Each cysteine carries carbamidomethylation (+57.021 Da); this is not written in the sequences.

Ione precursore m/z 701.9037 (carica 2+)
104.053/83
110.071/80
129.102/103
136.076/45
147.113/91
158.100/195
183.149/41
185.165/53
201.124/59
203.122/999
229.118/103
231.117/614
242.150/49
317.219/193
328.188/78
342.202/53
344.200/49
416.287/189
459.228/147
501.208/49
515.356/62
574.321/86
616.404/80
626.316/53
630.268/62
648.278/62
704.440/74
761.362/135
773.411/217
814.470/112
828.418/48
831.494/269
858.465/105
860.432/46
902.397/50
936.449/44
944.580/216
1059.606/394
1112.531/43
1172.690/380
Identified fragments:
* 203.122 = a2
* 231.117 = b2
* 1059.606 = y10
* 1172.690 = y11
* 831.494 = y8
* 944.580 = y9
* 317.219 = y3
* 416.287 = y4
* 459.228 = b4
* 814.470 = y8-NH3
* 229.118 = int. LD
* 129.102 = y1-H2O
* 147.113 = y1
* 104.053 = imm M
* 616.404 = y6
* 328.188 = int. VLD
* 515.356 = y5
* 201.124 = int. TV
* 342.202 = int. LDL
* 242.150 = int. LQ
* 344.200 = b3
Best match: MVLDLQSTVVGLK - 99%
Mods: none
Theoretical neutral mass: 1401.7901 Da
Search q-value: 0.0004
Source protein: EMILIN-2 (Emilin2, Q8K482)
Location: 200-212
Protein's organism: Mus musculus

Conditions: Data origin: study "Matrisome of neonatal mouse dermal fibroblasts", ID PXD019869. The sample originates from Mus musculus. Sample details: material: extracellular matrix deposited by neonatal dermal fibroblasts; genotype: Spag17 heterozygous; extract: decellularized matrix, urea solubilized, deglycosylated, Lys-C/trypsin digest. Proteins were subjected to digestion with trypsin. Spectra were acquired on LTQ Orbitrap Velos.